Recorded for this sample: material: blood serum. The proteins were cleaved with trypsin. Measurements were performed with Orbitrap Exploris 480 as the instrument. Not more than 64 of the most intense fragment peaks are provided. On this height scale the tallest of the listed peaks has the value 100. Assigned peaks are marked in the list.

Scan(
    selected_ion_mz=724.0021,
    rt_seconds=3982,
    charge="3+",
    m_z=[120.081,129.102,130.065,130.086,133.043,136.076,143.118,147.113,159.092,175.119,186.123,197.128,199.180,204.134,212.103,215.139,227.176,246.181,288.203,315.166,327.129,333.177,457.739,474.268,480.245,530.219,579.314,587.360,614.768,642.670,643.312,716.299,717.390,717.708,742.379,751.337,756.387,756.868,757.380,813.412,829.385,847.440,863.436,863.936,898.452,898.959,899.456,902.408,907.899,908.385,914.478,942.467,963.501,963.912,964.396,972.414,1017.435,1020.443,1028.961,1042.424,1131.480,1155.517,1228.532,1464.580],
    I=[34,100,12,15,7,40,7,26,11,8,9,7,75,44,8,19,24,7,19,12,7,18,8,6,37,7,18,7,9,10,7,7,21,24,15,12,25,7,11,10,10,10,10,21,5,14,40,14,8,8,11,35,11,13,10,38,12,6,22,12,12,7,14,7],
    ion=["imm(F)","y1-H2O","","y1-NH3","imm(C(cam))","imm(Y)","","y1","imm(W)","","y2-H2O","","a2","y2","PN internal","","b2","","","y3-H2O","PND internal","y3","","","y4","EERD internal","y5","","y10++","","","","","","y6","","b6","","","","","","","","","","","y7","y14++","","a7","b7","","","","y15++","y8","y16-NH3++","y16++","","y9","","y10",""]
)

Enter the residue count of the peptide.
17 residues in total.

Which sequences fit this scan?
ILEERDWPNDC(cam)YVFEGK
Match confidence: 99%

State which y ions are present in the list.
y1, y2, y3, y4, y5, y6, y7, y8, y9, y10, y14, y15 and y16.